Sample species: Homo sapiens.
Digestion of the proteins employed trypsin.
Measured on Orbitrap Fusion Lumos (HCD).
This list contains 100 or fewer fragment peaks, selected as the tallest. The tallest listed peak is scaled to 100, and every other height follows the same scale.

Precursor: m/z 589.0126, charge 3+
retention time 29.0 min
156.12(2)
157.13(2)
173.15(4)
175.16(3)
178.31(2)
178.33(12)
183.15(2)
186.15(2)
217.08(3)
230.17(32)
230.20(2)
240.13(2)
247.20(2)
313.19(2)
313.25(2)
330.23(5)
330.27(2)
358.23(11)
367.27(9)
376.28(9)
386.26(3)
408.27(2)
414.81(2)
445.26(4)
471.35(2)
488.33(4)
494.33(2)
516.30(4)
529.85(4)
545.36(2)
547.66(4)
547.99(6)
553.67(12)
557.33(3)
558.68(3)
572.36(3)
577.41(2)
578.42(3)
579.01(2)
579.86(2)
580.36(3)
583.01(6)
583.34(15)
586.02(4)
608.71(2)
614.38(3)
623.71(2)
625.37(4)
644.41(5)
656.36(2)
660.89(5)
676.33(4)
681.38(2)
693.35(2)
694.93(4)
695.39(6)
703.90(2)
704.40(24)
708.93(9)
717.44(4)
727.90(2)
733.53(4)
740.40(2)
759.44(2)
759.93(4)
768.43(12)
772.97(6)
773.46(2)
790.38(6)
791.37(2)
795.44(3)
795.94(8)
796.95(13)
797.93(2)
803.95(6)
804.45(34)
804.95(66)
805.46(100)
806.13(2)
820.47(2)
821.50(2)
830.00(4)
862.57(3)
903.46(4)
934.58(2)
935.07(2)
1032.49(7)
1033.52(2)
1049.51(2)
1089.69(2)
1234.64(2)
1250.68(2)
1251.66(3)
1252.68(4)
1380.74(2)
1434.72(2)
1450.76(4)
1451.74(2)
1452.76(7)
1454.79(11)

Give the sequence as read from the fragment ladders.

The 3+ precursor ion, m/z 589.0126, has neutral mass 1764.016 Da.

Take water plus a proton (19.018) as the start and read the y series from the C-terminus:
y1 376.28: +357.26 = K(+229.16)
y2 733.53: +357.25 = K(+229.16)
y3 862.57: +129.04 = E
y5 1089.69: +227.12 = maybe A + R, or L/I + N, or Q + V; order not shown
Between the last y ion and the whole peptide (MH+): 675.33 = a stretch that the mass alone does not identify

The b series goes from the N-terminus, and its starting value is a proton (1.007):
b1 358.23: +357.22 = Q with the terminal +229.16
b2 445.26: +87.03 = S
b3 516.30: +71.04 = A
b4 676.33: +160.03 = C(+57.02)
b5 790.38: +114.05 = N
b6 903.46: +113.08 = L/I
b7 1032.49: +129.03 = E
Remainder from the last b ion to MH+ minus water: 714.52 = a mass that would fit K(+229.16) + K(+229.16)

The sequence assigned to this spectrum is (tmt)-QSAC(cam)NLEK(tmt)K(tmt), and its computed mass is 1764.017 Da. Note that the steps do not separate L from I.

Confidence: 0.99
Peaks accounted for:
- 230.17: cleaved tag
- 330.23: a1
- 358.23: b1
- 367.27: y2++
- 376.28: y1
- 445.26: b2
- 488.33: y4++
- 516.30: b3
- 545.36: y5++
- 583.01: parent-H2O+++
- 583.34: parent-NH3+++
- 625.37: y6++
- 660.89: y7++
- 676.33: b4
- 695.39: b8++
- 704.40: y8++
- 733.53: y2
- 790.38: b5
- 862.57: y3
- 903.46: b6
- 1032.49: b7
- 1089.69: y5